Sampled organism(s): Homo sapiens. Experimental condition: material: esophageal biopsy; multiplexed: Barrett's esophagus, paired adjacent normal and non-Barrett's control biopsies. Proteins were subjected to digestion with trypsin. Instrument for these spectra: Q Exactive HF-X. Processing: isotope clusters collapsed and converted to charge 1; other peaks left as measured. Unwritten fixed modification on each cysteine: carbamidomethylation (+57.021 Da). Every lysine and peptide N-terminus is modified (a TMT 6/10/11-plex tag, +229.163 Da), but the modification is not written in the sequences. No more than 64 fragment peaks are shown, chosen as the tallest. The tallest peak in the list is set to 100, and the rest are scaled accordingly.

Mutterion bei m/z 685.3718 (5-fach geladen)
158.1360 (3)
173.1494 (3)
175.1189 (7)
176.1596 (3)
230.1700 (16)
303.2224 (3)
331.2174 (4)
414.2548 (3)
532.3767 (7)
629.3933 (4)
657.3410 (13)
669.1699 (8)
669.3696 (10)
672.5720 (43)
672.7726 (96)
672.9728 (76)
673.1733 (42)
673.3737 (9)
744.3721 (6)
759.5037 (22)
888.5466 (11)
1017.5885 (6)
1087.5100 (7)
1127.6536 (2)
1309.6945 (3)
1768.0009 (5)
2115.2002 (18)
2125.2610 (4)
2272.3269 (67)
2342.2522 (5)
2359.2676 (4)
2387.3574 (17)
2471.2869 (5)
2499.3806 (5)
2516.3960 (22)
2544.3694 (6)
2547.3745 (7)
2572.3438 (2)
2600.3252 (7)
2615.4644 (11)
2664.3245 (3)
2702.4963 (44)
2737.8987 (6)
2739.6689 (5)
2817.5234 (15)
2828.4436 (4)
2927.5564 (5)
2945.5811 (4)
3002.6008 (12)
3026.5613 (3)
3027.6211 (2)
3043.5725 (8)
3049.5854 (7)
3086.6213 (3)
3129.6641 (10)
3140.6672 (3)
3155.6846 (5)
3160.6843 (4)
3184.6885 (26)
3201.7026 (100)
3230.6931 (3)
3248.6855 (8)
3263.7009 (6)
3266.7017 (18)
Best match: TM[Oxidation]QDSVEDFKTKYEEEINKR [confident]
PTMs: oxidation on M2; Molecular formula: C138[13C]16H248N32[15N]4O48S; Theoretical neutral mass: 3421.8211 Da; Intensity explained: 66%; From protein: Keratin, type II cytoskeletal 4 (KRT4, P19013); Protein positions: 215-234; Species: Homo sapiens; Precursor neutral mass: 3421.823 Da
Fragment annotation: 175.1189 y1; 230.1700 cleaved tag; 303.2224 a1; 331.2174 b1; 414.2548 b2-CH4SO; 532.3767 y2; 629.3933 y3-NH3; 657.3410 b4-CH4SO; 672.5720 parent-CH4SO(5+); 672.7726 parent-CH4SO(5+) M+1; 672.9728 parent-CH4SO(5+) M+2; 673.1733 parent-CH4SO(5+) M+3; 744.3721 b5-CH4SO; 759.5037 y4; 888.5466 y5; 1017.5885 y6; 1087.5100 b8-CH4SO; 1127.6536 y12-H2O(2+); 1309.6945 y8; 1768.0009 y10; 2125.2610 y11; 2272.3269 y12; 2342.2522 b14-CH4SO; 2387.3574 y13; 2471.2869 b15-CH4SO; 2499.3806 y14-NH3; 2516.3960 y14; 2600.3252 b16-CH4SO; 2615.4644 y15; 2664.3245 b16; 2702.4963 y16; 2817.5234 y17; 2927.5564 y18-H2O; 2945.5811 y18; 3230.6931 b19-H2O